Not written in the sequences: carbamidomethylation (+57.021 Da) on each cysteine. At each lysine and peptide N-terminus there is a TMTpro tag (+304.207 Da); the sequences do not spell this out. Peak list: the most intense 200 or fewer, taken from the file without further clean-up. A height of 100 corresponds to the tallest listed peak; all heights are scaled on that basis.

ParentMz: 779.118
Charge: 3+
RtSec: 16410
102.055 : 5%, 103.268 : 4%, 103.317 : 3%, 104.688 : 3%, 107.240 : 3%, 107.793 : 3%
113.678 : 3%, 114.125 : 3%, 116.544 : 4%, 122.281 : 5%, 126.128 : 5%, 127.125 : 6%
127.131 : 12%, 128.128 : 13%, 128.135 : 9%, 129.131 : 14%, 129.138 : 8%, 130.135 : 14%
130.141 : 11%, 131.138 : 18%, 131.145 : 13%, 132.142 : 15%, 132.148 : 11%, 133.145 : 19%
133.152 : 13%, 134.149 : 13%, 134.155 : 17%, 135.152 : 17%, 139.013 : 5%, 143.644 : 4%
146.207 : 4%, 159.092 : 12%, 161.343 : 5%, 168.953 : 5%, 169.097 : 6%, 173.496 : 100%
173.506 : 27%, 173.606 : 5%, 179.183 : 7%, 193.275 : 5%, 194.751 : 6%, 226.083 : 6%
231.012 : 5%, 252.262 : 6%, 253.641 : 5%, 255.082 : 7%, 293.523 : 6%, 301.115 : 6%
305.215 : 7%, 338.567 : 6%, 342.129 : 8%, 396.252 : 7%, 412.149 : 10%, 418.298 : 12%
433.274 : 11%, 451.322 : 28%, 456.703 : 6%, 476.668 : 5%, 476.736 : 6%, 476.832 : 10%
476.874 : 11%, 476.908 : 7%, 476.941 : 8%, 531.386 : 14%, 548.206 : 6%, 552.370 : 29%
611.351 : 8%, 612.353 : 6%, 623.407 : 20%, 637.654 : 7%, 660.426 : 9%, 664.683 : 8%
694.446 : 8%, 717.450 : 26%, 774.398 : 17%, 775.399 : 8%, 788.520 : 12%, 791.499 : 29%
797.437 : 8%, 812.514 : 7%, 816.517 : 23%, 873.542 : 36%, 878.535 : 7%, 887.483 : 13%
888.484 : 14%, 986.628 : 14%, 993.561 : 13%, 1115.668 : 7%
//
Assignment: LLEGVGLENLDSPAATK, 0.99
Chemical formula: C91[13C]14H177N21[15N]4O33
Theoretical neutral mass: 2334.3292 Da
Explained intensity: 54%
From protein: DnaJ heat shock protein family (Hsp40) member C13 (Dnajc13, D4AFX7)
Location: 2145-2161
Observed mass: 2334.332 Da
Peak labels: y1 (451.32), y2 (552.37), y3 (623.41), y4 (694.45), y5 (791.50), y5++ (396.25), y6 (878.54), y7 (993.56), b1 (418.30), b2 (531.39), b3 (660.43), b4 (717.45), b5 (816.52), b6 (873.54), b7 (986.63), b8 (1115.67), a5 (788.52), imm. E (102.06), intact tag (305.22), reporter ion (126.13), reporter ion (127.13), reporter ion (127.13), reporter ion (128.13), reporter ion (128.14), reporter ion (129.13), reporter ion (129.14), reporter ion (130.14), reporter ion (130.14), reporter ion (131.14), reporter ion (131.15), reporter ion (132.14), reporter ion (132.15), reporter ion (133.15), reporter ion (133.15), reporter ion (134.15), reporter ion (134.16), reporter ion (135.15)

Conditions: Sample from Mus musculus. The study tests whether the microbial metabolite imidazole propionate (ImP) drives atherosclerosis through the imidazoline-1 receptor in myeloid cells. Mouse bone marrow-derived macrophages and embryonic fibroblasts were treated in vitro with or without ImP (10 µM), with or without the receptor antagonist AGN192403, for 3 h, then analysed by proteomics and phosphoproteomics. Enzyme used for proteolysis: trypsin. The peptide ions were fragmented by HCD; the mass spectrometer was Orbitrap Fusion.